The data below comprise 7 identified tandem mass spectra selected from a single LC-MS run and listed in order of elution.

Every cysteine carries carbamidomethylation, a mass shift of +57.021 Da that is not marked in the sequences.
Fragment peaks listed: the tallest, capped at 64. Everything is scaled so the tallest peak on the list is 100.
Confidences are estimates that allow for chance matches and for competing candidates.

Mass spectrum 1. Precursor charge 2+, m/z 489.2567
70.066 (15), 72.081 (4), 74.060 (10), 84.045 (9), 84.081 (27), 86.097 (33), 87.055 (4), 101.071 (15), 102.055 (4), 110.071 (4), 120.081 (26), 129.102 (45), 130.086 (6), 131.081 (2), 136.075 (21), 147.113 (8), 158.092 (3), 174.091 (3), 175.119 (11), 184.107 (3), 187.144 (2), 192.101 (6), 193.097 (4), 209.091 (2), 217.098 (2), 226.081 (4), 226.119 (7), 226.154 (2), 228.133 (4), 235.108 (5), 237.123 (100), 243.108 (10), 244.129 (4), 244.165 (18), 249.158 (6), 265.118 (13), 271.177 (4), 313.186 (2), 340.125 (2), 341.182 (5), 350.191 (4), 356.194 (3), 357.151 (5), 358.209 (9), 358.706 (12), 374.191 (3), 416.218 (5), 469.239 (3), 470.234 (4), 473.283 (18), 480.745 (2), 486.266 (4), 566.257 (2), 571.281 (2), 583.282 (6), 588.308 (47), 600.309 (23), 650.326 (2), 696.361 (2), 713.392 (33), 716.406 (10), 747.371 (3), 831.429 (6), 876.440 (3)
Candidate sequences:
  TYINQNPK, probability 99%
Modified residues: none; Chemical formula: C43H68N12O14; Protein's organism: Mytilus edulis
Ion assignments:
70.066 15 imm(P)
72.081 4 ?
74.060 10 a1
84.045 9 imm(Q-NH3)
84.081 27 imm(K-NH3)
86.097 33 imm(L/I)
87.055 4 imm(N)
101.071 15 imm(Q)
102.055 4 ?
110.071 4 ?
120.081 26 ?
129.102 45 y1-H2O
130.086 6 y1-NH3
131.081 2 ?
136.075 21 imm(Y)
147.113 8 y1
158.092 3 ?
174.091 3 ?
175.119 11 ?
184.107 3 ?
187.144 2 ?
192.101 6 ?
193.097 4 ?
209.091 2 ?
217.098 2 ?
226.081 4 ?
226.119 7 ?
226.154 2 y2-H2O
228.133 4 internal-IN
235.108 5 ?
237.123 100 a2
243.108 10 internal-NQ
244.129 4 ?
244.165 18 y2
249.158 6 ?
265.118 13 b2
271.177 4 ?
313.186 2 ?
340.125 2 ?
341.182 5 y3-NH3
350.191 4 ?
356.194 3 internal-INQ
357.151 5 internal-NQN
358.209 9 y3
358.706 12 ?
374.191 3 ?
416.218 5 ?
469.239 3 y4-NH3
470.234 4 internal-INQN
473.283 18 ?
480.745 2 prec-NH3(2+)
486.266 4 y4
566.257 2 ?
571.281 2 ?
583.282 6 y5-NH3
588.308 47 ?
600.309 23 y5
650.326 2 ?
696.361 2 y6-NH3
713.392 33 y6
716.406 10 ?
747.371 3 ?
831.429 6 ?
876.440 3 ?

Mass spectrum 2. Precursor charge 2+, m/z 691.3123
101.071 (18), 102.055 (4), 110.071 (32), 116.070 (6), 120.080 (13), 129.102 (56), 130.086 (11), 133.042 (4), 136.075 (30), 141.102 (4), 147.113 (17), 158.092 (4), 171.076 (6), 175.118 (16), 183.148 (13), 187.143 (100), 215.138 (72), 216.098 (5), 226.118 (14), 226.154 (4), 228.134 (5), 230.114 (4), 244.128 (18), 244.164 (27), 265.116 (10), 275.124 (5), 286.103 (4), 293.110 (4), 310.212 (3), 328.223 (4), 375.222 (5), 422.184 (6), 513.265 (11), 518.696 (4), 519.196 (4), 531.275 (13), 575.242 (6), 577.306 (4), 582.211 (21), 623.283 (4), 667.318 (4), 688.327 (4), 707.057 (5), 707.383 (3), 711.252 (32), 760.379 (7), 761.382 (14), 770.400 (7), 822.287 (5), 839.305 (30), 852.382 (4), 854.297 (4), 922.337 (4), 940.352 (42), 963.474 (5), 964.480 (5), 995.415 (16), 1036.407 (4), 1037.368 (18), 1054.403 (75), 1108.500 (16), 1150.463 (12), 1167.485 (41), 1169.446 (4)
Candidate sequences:
  TLLNTQECCSR, probability 99%
Modified residues: only the fixed ones; Chemical formula: C53H92N18O21S2; Protein's organism: Mytilus edulis
Ion assignments:
101.071 18 imm(Q)
102.055 4 imm(E)
110.071 32 ?
116.070 6 ?
120.080 13 ?
129.102 56 ?
130.086 11 ?
133.042 4 imm(C(cam))
136.075 30 ?
141.102 4 ?
147.113 17 ?
158.092 4 y1-NH3
171.076 6 ?
175.118 16 y1
183.148 13 ?
187.143 100 a2
215.138 72 b2
216.098 5 internal-NT
226.118 14 ?
226.154 4 ?
228.134 5 internal-LN
230.114 4 internal-TQ
244.128 18 ?
244.164 27 ?
265.116 10 ?
275.124 5 ?
286.103 4 ?
293.110 4 ?
310.212 3 b3-H2O
328.223 4 b3
375.222 5 ?
422.184 6 y3
513.265 11 ?
518.696 4 y8-H2O(2+)
519.196 4 y8-NH3(2+)
531.275 13 ?
575.242 6 y9-H2O(2+)
577.306 4 ?
582.211 21 y4
623.283 4 ?
667.318 4 ?
688.327 4 ?
707.057 5 ?
707.383 3 ?
711.252 32 y5
760.379 7 ?
761.382 14 ?
770.400 7 ?
822.287 5 y6-NH3
839.305 30 y6
852.382 4 ?
854.297 4 ?
922.337 4 y7-H2O
940.352 42 y7
963.474 5 ?
964.480 5 ?
995.415 16 ?
1036.407 4 ?
1037.368 18 y8-NH3
1054.403 75 y8
1108.500 16 ?
1150.463 12 y9-NH3
1167.485 41 y9
1169.446 4 ?

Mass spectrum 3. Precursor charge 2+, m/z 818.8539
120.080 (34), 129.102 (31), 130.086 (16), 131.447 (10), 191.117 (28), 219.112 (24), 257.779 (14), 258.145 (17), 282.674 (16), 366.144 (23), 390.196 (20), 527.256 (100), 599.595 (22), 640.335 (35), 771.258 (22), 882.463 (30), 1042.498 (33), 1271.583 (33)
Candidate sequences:
  AFM(+15.99)DNCLEIHNEK, probability 90%
Modified residues: oxidation on M3; Chemical formula: C68H105N19O24S2
Ion assignments:
120.080 34 imm(F)
129.102 31 y1-H2O
130.086 16 y1-NH3
131.447 10 ?
191.117 28 a2
219.112 24 b2
257.779 14 ?
258.145 17 y2-H2O
282.674 16 ?
366.144 23 b3
390.196 20 y3
527.256 100 y4
599.595 22 ?
640.335 35 y5
771.258 22 ?
882.463 30 y7
1042.498 33 y8
1271.583 33 y10

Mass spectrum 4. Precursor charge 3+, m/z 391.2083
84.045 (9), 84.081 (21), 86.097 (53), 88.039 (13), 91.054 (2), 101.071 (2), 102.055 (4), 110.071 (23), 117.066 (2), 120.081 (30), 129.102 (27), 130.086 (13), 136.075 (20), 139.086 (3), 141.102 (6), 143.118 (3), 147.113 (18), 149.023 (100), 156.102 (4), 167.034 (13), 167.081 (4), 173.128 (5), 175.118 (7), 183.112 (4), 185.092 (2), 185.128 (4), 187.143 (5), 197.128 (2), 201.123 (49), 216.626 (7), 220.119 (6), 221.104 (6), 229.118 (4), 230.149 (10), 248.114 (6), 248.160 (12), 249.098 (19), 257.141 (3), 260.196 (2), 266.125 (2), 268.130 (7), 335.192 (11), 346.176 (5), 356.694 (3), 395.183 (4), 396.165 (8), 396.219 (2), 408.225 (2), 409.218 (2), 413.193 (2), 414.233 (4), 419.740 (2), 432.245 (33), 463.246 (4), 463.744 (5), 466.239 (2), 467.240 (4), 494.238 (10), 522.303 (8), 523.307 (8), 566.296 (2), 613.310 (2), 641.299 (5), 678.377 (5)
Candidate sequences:
  DLQHFVPSTK, probability 99%
Modified residues: none; Chemical formula: C53H82N14O16
Ion assignments:
84.045 9 imm(Q-NH3)
84.081 21 imm(K-NH3)
86.097 53 imm(L/I)
88.039 13 a1
91.054 2 ?
101.071 2 imm(Q)
102.055 4 ?
110.071 23 imm(H)
117.066 2 ?
120.081 30 imm(F)
129.102 27 y1-H2O
130.086 13 y1-NH3
136.075 20 ?
139.086 3 ?
141.102 6 ?
143.118 3 ?
147.113 18 y1
149.023 100 ?
156.102 4 ?
167.034 13 ?
167.081 4 internal-PS-H2O
173.128 5 ?
175.118 7 ?
183.112 4 ?
185.092 2 internal-PS
185.128 4 ?
187.143 5 ?
197.128 2 internal-VP
201.123 49 a2
216.626 7 y4(2+)
220.119 6 ?
221.104 6 ?
229.118 4 b2
230.149 10 y2-H2O
248.114 6 ?
248.160 12 y2
249.098 19 ?
257.141 3 ?
260.196 2 ?
266.125 2 internal-QH
268.130 7 ?
335.192 11 y3
346.176 5 ?
356.694 3 ?
395.183 4 ?
396.165 8 ?
396.219 2 ?
408.225 2 y7(2+)
409.218 2 ?
413.193 2 internal-QHF
414.233 4 y4-H2O
419.740 2 ?
432.245 33 y4
463.246 4 y8-H2O(2+)
463.744 5 y8-NH3(2+)
466.239 2 a4
467.240 4 ?
494.238 10 b4
522.303 8 ?
523.307 8 ?
566.296 2 ?
613.310 2 a5
641.299 5 b5
678.377 5 y6

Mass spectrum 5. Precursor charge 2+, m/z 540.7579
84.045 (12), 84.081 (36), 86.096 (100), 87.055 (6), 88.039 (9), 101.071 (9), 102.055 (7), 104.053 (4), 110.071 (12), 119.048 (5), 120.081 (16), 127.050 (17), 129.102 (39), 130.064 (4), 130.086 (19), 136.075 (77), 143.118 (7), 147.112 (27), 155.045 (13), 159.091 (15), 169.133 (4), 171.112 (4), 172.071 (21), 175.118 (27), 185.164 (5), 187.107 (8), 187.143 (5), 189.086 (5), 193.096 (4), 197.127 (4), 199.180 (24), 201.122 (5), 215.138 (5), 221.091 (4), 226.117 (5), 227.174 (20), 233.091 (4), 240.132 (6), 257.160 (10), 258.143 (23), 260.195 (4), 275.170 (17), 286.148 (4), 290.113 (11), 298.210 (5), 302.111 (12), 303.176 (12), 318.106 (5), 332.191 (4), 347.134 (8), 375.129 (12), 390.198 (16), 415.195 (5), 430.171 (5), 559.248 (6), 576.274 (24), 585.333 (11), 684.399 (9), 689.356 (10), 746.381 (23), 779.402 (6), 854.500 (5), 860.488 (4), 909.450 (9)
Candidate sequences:
  GNYGLWDQK, probability 98%
Modified residues: none; Chemical formula: C49H69N13O15
Ion assignments:
84.045 12 imm(Q-NH3)
84.081 36 imm(K-NH3)
86.096 100 imm(L/I)
87.055 6 imm(N)
88.039 9 imm(D)
101.071 9 imm(Q)
102.055 7 ?
104.053 4 ?
110.071 12 ?
119.048 5 ?
120.081 16 ?
127.050 17 ?
129.102 39 y1-H2O
130.064 4 ?
130.086 19 y1-NH3
136.075 77 imm(Y)
143.118 7 internal-GL-CO
147.112 27 y1
155.045 13 b2-NH3
159.091 15 imm(W)
169.133 4 ?
171.112 4 internal-GL
172.071 21 b2
175.118 27 ?
185.164 5 ?
187.107 8 ?
187.143 5 ?
189.086 5 ?
193.096 4 internal-YG-CO
197.127 4 ?
199.180 24 ?
201.122 5 ?
215.138 5 ?
221.091 4 internal-YG
226.117 5 ?
227.174 20 ?
233.091 4 ?
240.132 6 ?
257.160 10 y2-H2O
258.143 23 y2-NH3
260.195 4 ?
275.170 17 y2
286.148 4 ?
290.113 11 ?
298.210 5 ?
302.111 12 internal-WD
303.176 12 ?
318.106 5 b3-NH3
332.191 4 ?
347.134 8 ?
375.129 12 b4-NH3
390.198 16 y3
415.195 5 internal-LWD
430.171 5 internal-WDQ
559.248 6 y4-NH3
576.274 24 y4
585.333 11 ?
684.399 9 ?
689.356 10 y5
746.381 23 y6
779.402 6 ?
854.500 5 ?
860.488 4 ?
909.450 9 y7

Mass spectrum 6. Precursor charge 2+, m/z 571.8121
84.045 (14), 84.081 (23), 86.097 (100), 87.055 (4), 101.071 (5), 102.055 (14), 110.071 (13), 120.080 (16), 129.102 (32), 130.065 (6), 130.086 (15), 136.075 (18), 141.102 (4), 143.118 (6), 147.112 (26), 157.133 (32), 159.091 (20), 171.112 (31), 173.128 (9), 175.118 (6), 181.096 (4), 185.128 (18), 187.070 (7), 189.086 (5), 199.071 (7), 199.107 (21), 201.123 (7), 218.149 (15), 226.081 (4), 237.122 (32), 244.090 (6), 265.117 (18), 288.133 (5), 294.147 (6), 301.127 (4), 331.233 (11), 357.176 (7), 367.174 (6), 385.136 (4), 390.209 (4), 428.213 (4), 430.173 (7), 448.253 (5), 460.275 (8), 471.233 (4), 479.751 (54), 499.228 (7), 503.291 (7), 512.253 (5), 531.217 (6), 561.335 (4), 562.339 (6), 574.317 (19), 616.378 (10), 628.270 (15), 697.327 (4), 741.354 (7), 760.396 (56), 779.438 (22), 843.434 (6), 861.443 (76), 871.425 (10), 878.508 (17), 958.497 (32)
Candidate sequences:
  LAPTWNELAK, probability 99%
Modified residues: none; Chemical formula: C53H83N13O15; Protein's organism: Mytilus edulis
Ion assignments:
84.045 14 imm(E-H2O)
84.081 23 imm(K-NH3)
86.097 100 imm(L/I)
87.055 4 imm(N)
101.071 5 ?
102.055 14 imm(E)
110.071 13 ?
120.080 16 ?
129.102 32 y1-H2O
130.065 6 ?
130.086 15 y1-NH3
136.075 18 ?
141.102 4 ?
143.118 6 ?
147.112 26 y1
157.133 32 a2
159.091 20 imm(W)
171.112 31 internal-PT-CO
173.128 9 ?
175.118 6 ?
181.096 4 internal-PT-H2O
185.128 18 b2
187.070 7 ?
189.086 5 ?
199.071 7 ?
199.107 21 internal-PT
201.123 7 y2-NH3
218.149 15 y2
226.081 4 internal-NE-H2O
237.122 32 ?
244.090 6 internal-NE
265.117 18 ?
288.133 5 internal-TW
294.147 6 ?
301.127 4 internal-WN
331.233 11 y3
357.176 7 internal-NEL
367.174 6 ?
385.136 4 ?
390.209 4 ?
428.213 4 internal-NELA
430.173 7 internal-WNE
448.253 5 ?
460.275 8 y4
471.233 4 ?
479.751 54 y8(2+)
499.228 7 internal-PTWN
503.291 7 ?
512.253 5 ?
531.217 6 internal-TWNE
561.335 4 ?
562.339 6 ?
574.317 19 y5
616.378 10 ?
628.270 15 internal-PTWNE
697.327 4 ?
741.354 7 internal-PTWNEL
760.396 56 y6
779.438 22 ?
843.434 6 y7-H2O
861.443 76 y7
871.425 10 ?
878.508 17 ?
958.497 32 y8

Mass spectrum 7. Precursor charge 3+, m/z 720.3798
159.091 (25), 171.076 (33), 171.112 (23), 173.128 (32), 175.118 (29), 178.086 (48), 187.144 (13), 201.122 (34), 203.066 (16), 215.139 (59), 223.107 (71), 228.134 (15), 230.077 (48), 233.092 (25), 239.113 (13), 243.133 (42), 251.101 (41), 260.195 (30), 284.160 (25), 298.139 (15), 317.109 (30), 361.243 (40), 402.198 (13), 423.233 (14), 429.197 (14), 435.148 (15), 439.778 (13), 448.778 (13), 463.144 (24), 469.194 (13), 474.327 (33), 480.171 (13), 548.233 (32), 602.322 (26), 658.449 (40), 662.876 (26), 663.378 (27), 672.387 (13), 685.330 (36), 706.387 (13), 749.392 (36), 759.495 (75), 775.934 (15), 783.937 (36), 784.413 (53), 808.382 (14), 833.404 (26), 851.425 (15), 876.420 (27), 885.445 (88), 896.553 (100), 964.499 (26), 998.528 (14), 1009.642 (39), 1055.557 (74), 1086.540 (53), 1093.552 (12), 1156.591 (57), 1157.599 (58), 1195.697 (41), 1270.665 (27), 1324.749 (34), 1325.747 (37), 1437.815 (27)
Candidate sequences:
  YSDNLELEDAIHTAILTLK, probability 99%
Modified residues: none; Chemical formula: C96H155N23O33; Protein's organism: Mytilus edulis
Ion assignments:
159.091 25 ?
171.076 33 ?
171.112 23 ?
173.128 32 ?
175.118 29 ?
178.086 48 ?
187.144 13 ?
201.122 34 ?
203.066 16 ?
215.139 59 ?
223.107 71 a2
228.134 15 ?
230.077 48 ?
233.092 25 b2-H2O
239.113 13 ?
243.133 42 ?
251.101 41 b2
260.195 30 y2
284.160 25 ?
298.139 15 ?
317.109 30 internal-SDN
361.243 40 y3
402.198 13 ?
423.233 14 internal-AIHT
429.197 14 internal-LEDA
435.148 15 ?
439.778 13 y8-H2O(2+)
448.778 13 y8(2+)
463.144 24 b4-NH3
469.194 13 ?
474.327 33 y4
480.171 13 b4
548.233 32 ?
602.322 26 ?
658.449 40 y6
662.876 26 y12(2+)
663.378 27 y12(2+)+i
672.387 13 ?
685.330 36 ?
706.387 13 ?
749.392 36 ?
759.495 75 y7
775.934 15 ?
783.937 36 y14(2+)
784.413 53 ?
808.382 14 ?
833.404 26 ?
851.425 15 ?
876.420 27 ?
885.445 88 ?
896.553 100 y8
964.499 26 ?
998.528 14 y18(2+)
1009.642 39 y9
1055.557 74 ?
1086.540 53 ?
1093.552 12 ?
1156.591 57 ?
1157.599 58 ?
1195.697 41 y11
1270.665 27 ?
1324.749 34 y12
1325.747 37 y12+i
1437.815 27 y13

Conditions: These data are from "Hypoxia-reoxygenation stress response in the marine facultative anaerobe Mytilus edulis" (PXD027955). The sample was sourced from Mytilus edulis. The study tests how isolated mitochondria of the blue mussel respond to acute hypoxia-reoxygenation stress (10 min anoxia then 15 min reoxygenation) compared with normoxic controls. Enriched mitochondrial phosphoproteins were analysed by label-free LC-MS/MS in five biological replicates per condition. Proteins were proteolysed with trypsin. Data were collected on Q Exactive.